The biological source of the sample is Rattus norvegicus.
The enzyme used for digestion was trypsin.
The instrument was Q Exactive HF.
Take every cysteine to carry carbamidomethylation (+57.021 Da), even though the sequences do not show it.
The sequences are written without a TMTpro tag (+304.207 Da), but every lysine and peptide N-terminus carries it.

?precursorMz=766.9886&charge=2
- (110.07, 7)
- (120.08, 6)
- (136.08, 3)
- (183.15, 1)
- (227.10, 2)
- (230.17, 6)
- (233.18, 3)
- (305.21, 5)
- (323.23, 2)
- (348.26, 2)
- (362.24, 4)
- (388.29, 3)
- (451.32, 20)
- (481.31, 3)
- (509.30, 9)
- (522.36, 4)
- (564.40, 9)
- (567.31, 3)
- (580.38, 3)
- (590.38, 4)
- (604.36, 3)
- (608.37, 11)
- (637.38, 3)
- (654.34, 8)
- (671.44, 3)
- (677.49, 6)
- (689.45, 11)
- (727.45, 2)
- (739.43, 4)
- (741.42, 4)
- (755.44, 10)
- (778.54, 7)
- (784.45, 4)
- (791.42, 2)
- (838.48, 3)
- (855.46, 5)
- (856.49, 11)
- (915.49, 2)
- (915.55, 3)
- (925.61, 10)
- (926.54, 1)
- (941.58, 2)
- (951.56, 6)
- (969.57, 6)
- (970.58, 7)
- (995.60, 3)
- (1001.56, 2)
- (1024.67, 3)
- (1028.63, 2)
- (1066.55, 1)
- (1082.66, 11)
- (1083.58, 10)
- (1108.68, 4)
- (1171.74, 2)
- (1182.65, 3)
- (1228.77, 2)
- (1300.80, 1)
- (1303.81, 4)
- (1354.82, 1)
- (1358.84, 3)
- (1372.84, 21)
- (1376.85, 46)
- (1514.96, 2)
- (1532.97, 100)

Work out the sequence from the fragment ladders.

Neutral mass 1531.963 Da (precursor m/z 766.9886, 2+).

y ladder as read from the C-terminus, with water plus a proton (19.018) as the base:
y1 451.32: +432.30 = K(+304.21)
y2 564.40: +113.08 = L/I
y3 677.49: +113.09 = L/I
y4 778.54: +101.05 = T
y5 925.61: +147.07 = F
y6 1024.67: +99.06 = V
y7 1171.74: +147.07 = F
Subtract the last y ion from the whole peptide (MH+): 361.23 = G with the terminal +304.21

The b series goes from the N-terminus, and its starting value is a proton (1.007):
b1 362.24: +361.23 = G with the terminal +304.21
b2 509.30: +147.06 = F
b3 608.37: +99.07 = V
b4 755.44: +147.07 = F
b5 856.49: +101.05 = T
b6 969.57: +113.08 = L/I
b7 1082.66: +113.09 = L/I
Delta mass, final b ion to full peptide (MH+ minus water): 432.30 = K(+304.21)

The peptide that matches is GFVFTLIK, with a calculated mass of 1531.962 Da. The masses do not tell L from I, so that choice is not read from the ladders.

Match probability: 99%
What each peak is:
m/z 1532.97: precursor
m/z 451.32: y1
m/z 856.49: b5
m/z 608.37: b3
m/z 1082.66: b7
m/z 755.44: b4
m/z 925.61: y5
m/z 564.40: y2
m/z 509.30: b2
m/z 778.54: y4
m/z 970.58: b6 13C
m/z 677.49: y3
m/z 120.08: imm(F)
m/z 969.57: b6
m/z 951.56: b6-H2O
m/z 305.21: intact tag
m/z 362.24: b1
m/z 1024.67: y6
m/z 838.48: b5-H2O
m/z 580.38: a3
m/z 481.31: a2
m/z 941.58: a6
m/z 1171.74: y7
m/z 727.45: a4